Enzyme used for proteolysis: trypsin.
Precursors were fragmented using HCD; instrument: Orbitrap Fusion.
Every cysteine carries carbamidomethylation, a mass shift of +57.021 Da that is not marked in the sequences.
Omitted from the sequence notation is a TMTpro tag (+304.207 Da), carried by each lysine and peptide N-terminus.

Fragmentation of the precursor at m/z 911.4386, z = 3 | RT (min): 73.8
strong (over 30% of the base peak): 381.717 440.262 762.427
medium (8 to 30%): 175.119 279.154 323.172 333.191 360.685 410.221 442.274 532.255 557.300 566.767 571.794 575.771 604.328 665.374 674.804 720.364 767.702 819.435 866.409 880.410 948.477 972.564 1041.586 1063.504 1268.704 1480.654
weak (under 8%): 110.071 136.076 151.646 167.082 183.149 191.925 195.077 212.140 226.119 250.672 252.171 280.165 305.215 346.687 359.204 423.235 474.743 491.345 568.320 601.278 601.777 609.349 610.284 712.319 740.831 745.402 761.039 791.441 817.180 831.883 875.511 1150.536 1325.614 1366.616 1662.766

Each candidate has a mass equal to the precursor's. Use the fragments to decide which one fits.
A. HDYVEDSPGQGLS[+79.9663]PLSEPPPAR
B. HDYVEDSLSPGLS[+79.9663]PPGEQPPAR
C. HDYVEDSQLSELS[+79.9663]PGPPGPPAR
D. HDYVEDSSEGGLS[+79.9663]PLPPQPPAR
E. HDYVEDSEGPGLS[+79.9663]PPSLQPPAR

Select D (HDYVEDSSEGGLS[+79.9663]PLPPQPPAR).

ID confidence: very strong
Identified fragments:
110.071  imm. H
136.076  imm. Y
175.119  y1
226.119  internal-PQ
279.154  b2++
305.215  tag ion
323.172  internal-PPQ
333.191  y6++
360.685  b3++
381.717  y7++
410.221  b4++
423.235  y4-NH3
440.262  y4
442.274  b1
474.743  b5++
532.255  b6++
557.300  b2
566.767  b7-H2O++
568.320  y5
575.771  b7++
610.284  b8-H2O++
665.374  y6
674.804  b9-H2O++
712.319  b10++
720.364  b3
740.831  b11++
745.402  y7-NH3
762.427  y7
791.441  a4
819.435  b4
831.883  b13-H3PO4++
875.511  y8
880.410  b14-H3PO4++
948.477  b5
972.564  y9
1041.586  y10-H3PO4
1063.504  b6
1150.536  b7
1268.704  y13-H3PO4
1366.616  b9
1480.654  b11
1662.766  b13-H3PO4